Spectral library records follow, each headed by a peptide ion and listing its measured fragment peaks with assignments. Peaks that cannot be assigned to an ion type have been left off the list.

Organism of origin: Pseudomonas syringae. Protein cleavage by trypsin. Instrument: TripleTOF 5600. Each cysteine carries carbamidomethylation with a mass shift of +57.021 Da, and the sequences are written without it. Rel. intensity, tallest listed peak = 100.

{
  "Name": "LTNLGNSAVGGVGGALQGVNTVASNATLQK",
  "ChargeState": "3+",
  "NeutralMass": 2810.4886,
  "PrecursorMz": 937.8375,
  "mz": [242.148,257.161,258.146,275.172,311.176,329.184,388.256,399.200,414.271,442.264,489.304,560.338,596.301,613.340,674.386,700.358,754.380,761.416,771.412,815.416,832.450,852.451,853.448,870.469,910.464,931.527,984.519,1032.550,1065.568,1083.583,1128.623,1129.576,1146.613,1197.623,1245.686,1251.636,1268.662,1285.690,1302.700,1381.748,1413.741,1430.768,1509.792,1728.924,1942.029,1962.027,2323.191],
  "i": [8,8,8,10,9,10,13,7,7,9,20,12,6,8,12,6,7,37,8,6,100,6,17,32,8,26,11,20,12,24,10,12,72,6,8,7,22,11,47,12,11,8,10,10,15,12,9],
  "ion": ["int(LQ)","y_2-18","y_2-17","y_2","b_3-18","b_3","y_3","int(NLGN)","a_4","b_4","y_4","y_5","b_6-17","b_6","y_6","b_7","b_8-17","y_7","b_8","y_8-17","y_8","b_9-18","b_9-17","b_9","b_10-17","y_9","b_11","y_10","b_12-18","b_12","y_11-18","y_11-17","y_11","b_14","y_12","b_15-17","b_15","y_13-17","y_13","b_16","y_14-17","y_14","b_17","y_18","y_21","b_22-18","b_26"]
}
Conf.: very strong, 99%

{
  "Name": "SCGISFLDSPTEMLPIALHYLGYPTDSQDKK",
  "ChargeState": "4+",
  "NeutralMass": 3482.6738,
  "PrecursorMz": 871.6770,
  "mz": [235.107,248.070,275.207,282.179,305.091,328.149,390.180,395.266,418.175,463.219,487.193,505.209,532.322,572.270,605.321,634.269,652.278,720.351,747.335,765.359,880.392,900.442,918.448,949.408,967.406,1030.032,1095.569,1138.542,1160.084,1210.618,1251.626,1259.131,1294.564,1302.650,1360.182,1414.661,1425.607,1551.723,1946.001,2059.104,2517.277],
  "i": [5,9,7,8,15,4,10,3,12,3,3,4,7,3,11,6,8,6,4,5,7,4,3,6,8,7,6,14,3,4,10,6,18,4,4,9,11,5,100,12,13],
  "ion": ["int(SF)","b_2","y_2","int(PIA)","b_3","int(PTE)","a_4","int(LPIA)","b_4","int(SFLD)","b_5-18","b_5","int(PIALH)","int(PTEML)","y_5","b_6-18","b_6","y_6","b_7-18","b_7","b_8","y_8-18","y_8","b_9-18","b_9","y_18^2","y_19^2","y_10","y_20^2","y_21^2","y_11","y_22^2","b_12","y_23^2","y_24^2","y_12","b_13","y_13","y_17","y_18","y_22"]
}
Conf.: very strong, 99%

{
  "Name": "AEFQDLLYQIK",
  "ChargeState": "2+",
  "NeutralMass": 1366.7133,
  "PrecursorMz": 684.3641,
  "mz": [120.081,173.093,201.085,260.199,388.262,391.165,405.218,575.821,591.243,664.401,704.333,777.491,817.411,892.531,1003.561,1020.567,1108.542,1167.637,1221.620],
  "i": [65,30,55,35,40,42,31,25,39,54,20,56,34,100,44,80,20,43,10],
  "ion": ["F immonium","a_2","b_2","y_2","y_3","int(FQD)","int(LYQ)","y_9-17^2","b_5","y_5","b_6","y_6","b_7","y_7","y_8-17","y_8","b_9","y_9","b_10"]
}
Conf.: very strong, 99%

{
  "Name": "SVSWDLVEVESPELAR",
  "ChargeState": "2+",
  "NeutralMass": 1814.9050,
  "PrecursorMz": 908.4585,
  "mz": [159.112,256.126,274.115,302.113,442.214,488.211,502.229,557.234,575.235,585.327,670.323,672.363,688.321,769.394,787.393,801.416,900.478,916.437,997.502,1011.514,1015.518,1029.512,1128.576,1144.562,1231.592,1241.664,1338.713,1356.689],
  "i": [12,8,11,8,10,8,9,15,10,27,26,36,13,12,7,30,43,8,8,17,9,100,47,7,8,31,9,29],
  "ion": ["a_2","b_3-18","int(SW)","int(WD)","b_4-18","int(VSWD)","int(SWDL)","b_5-18","b_5","y_5","b_6-18","y_6","b_6","b_7-18","b_7","y_7","y_8","b_8","b_9-18","y_9-18","b_9","y_9","y_10","b_10","b_11","y_11","y_12-18","y_12"]
}
Conf.: very strong, 99%

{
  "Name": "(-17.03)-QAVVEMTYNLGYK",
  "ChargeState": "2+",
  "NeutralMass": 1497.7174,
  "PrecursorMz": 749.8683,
  "mz": [229.118,254.153,282.145,353.220,367.201,381.207,480.274,510.259,594.326,641.301,742.344,757.379,841.421,858.427,971.450,989.486,1100.487,1118.538,1199.578,1217.582],
  "i": [23,20,28,25,23,28,23,61,25,24,13,40,13,92,28,100,20,43,13,25],
  "ion": ["int(VE)","a_3","b_3","a_4","y_3","b_4","y_4","b_5","y_5","b_6","b_7","y_6","y_7-17","y_7","y_8-18","y_8","y_9-18","y_9","y_10-18","y_10"]
}
Conf.: very strong, 99%